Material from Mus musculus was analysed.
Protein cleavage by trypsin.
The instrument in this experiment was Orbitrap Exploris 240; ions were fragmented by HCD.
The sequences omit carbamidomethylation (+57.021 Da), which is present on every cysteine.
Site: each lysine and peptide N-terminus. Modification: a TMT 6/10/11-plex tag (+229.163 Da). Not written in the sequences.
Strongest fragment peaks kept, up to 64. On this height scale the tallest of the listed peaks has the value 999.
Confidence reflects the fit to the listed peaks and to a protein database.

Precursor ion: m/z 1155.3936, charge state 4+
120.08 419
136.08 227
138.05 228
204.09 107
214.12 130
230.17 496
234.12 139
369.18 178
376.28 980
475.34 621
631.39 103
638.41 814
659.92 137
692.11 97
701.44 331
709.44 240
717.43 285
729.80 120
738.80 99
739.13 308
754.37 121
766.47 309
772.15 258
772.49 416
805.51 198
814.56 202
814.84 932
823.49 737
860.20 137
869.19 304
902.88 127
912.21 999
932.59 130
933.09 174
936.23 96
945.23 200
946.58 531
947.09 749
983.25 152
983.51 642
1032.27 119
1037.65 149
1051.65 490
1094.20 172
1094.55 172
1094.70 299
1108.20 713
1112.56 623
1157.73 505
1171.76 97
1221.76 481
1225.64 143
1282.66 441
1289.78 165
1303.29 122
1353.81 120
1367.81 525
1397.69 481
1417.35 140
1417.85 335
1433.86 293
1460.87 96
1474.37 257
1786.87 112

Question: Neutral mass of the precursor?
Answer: 4617.545 Da = 4 × (m/z − 1.00728).

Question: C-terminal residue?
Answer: K, that is, lysine.

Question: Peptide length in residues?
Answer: 32 residues long.

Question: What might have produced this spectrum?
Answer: LNKPFLFDTKPLIVQYEVNFQNGIECGGAYVK
Certainty: 0.99

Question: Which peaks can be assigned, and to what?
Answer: {"imm(F)": 120.08, "imm(Y)": 136.08, "int VN": 214.12, "tag ion": 230.17, "y1": 376.28, "y2": 475.34, "b10³⁺": 631.39, "y3": 638.41, "b7²⁺": 659.92, "b12³⁺": 701.44, "y4": 709.44, "b8²⁺": 717.43, "b13³⁺": 739.13, "y12-NH3²⁺": 754.37, "y5": 766.47, "b14³⁺": 772.15, "b14³⁺ iso1": 772.49, "b3": 814.56, "b15³⁺": 814.84, "y6": 823.49, "b16³⁺": 869.19, "b17³⁺": 912.21, "b18³⁺": 945.23, "b10²⁺": 946.58, "b10²⁺ iso1": 947.09, "b19³⁺": 983.25, "y7": 983.51, "b20³⁺": 1032.27, "b12²⁺": 1051.65, "y8-H2O": 1094.55, "b13²⁺": 1108.20, "y8": 1112.56, "b14²⁺": 1157.73, "b6": 1171.76, "b15²⁺": 1221.76, "y9": 1225.64, "y10": 1282.66, "b16²⁺": 1303.29, "b17²⁺": 1367.81, "b18²⁺": 1417.35, "b18²⁺ iso1": 1417.85, "b8": 1433.86, "b19²⁺": 1474.37}

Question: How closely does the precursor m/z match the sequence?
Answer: The error is -0.6 ppm, given a calculated m/z of 1155.3943.